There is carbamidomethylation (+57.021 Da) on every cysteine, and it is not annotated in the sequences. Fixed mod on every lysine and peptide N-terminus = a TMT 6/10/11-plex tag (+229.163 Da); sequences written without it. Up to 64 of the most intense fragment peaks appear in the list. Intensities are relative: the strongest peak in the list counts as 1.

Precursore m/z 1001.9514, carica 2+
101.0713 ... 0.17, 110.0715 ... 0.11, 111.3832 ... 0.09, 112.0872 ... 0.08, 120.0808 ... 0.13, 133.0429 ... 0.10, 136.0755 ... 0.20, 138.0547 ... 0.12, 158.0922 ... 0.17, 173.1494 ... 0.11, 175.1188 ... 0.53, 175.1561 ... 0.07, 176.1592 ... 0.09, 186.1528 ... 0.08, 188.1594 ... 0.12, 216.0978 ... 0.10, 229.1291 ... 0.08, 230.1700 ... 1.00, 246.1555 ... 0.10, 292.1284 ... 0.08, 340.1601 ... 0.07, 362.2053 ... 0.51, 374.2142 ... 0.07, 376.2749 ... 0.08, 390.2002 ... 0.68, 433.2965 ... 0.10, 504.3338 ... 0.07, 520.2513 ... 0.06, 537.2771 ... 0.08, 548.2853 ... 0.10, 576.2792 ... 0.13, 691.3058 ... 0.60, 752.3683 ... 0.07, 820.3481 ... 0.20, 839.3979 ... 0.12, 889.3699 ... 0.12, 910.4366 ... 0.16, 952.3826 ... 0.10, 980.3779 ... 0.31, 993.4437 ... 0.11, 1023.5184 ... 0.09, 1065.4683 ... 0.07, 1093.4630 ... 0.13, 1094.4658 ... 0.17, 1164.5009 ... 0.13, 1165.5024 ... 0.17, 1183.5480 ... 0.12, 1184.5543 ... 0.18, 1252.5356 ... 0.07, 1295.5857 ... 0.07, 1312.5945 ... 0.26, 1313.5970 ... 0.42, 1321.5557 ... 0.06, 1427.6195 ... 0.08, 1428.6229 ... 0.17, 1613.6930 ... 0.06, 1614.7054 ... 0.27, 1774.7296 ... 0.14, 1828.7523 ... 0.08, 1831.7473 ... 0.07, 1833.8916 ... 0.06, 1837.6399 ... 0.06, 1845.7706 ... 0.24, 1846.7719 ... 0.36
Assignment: CWDECIASSQYQAR
ID confidence: near certain, 99%
Modifications: only the fixed ones; Cleavages seen: 12 of 13; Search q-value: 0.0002; Source protein: Xanthine dehydrogenase/oxidase (Xdh, Q00519); Location: 970-983; Taxon: Mus musculus; Precursor neutral mass: 2001.888 Da
Matched peaks:
* 230.1700 = tag ion
* 390.2002 = b1
* 691.3058 = b3
* 175.1188 = y1
* 362.2053 = a1
* 1313.5970 = y11 M+1
* 980.3779 = b5
* 1312.5945 = y11
* 820.3481 = b4
* 136.0755 = Imm-Y
* 1094.4658 = b6 M+1
* 101.0713 = Imm-Q
* 158.0922 = y1-NH3
* 1165.5024 = b7 M+1
* 910.4366 = y8
* 1093.4630 = b6
* 576.2792 = b2
* 1164.5009 = b7
* 839.3979 = y7
* 1183.5480 = y10
* 993.4437 = parent-NH3++
* 548.2853 = a2
* 952.3826 = a5
* 246.1555 = y2
* 216.0978 = int. SQ
* 133.0429 = Imm-C(cam)
* 1023.5184 = y9
* 229.1291 = y2-NH3
* 112.0872 = Imm-R-NH3
* 537.2771 = y4
* 292.1284 = int. QY
* 1427.6195 = y12
* 752.3683 = y6
* 374.2142 = y3
* 1065.4683 = a6
* 1613.6930 = y13
* 520.2513 = y4-NH3

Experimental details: Species: Mus musculus. Experimental condition: material: primary lung fibroblasts; tmt channels: control, hypoosmotic, hyperosmotic, low temperature, high temperature (duplicates) mixed in one run. Enzyme used for proteolysis: trypsin. Instrument used: Q Exactive. Fragmentation used: HCD.